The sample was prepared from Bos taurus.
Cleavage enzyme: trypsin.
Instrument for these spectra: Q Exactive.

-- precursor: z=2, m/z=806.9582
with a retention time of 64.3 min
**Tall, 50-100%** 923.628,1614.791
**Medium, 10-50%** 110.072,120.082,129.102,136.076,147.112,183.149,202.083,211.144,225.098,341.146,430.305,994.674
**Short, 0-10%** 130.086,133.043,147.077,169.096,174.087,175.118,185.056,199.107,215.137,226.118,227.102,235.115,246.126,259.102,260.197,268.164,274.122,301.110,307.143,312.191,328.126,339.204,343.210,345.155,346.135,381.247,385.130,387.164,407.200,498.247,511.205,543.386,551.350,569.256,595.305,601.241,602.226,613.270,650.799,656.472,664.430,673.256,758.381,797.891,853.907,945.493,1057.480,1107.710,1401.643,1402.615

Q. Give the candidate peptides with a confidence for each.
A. NSGSC(cam)LAPAVIIGLLK
Posterior probability: 99%

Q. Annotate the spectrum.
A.
  147.112 y1
  260.197 y2
  430.305 y4
  543.386 y5
  656.472 y6
  923.628 y9
  994.674 y10
  202.083 b2
  259.102 b3
  346.135 b4
  129.102 y1-H2O
  130.086 y1-NH3
  185.056 b2-NH3
  328.126 b4-H2O
  601.241 b6-H2O
  602.226 b6-NH3
  673.256 b7-NH3
  174.087 a2
  268.164 internal-PAV
  339.204 internal-APAV
  381.247 internal-PAVI
  133.043 Imm-C(cam)

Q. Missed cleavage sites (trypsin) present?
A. Missed cleavages: none.

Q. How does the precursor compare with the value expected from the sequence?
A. The calculated m/z equals 806.9582; accordingly, the error equals 0.0 ppm.

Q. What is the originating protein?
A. D-3-phosphoglycerate dehydrogenase (PHGDH, Q5EAD2), residues 365 to 380.

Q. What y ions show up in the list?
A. y1, y2, y4, y5, y6, y9 and y10.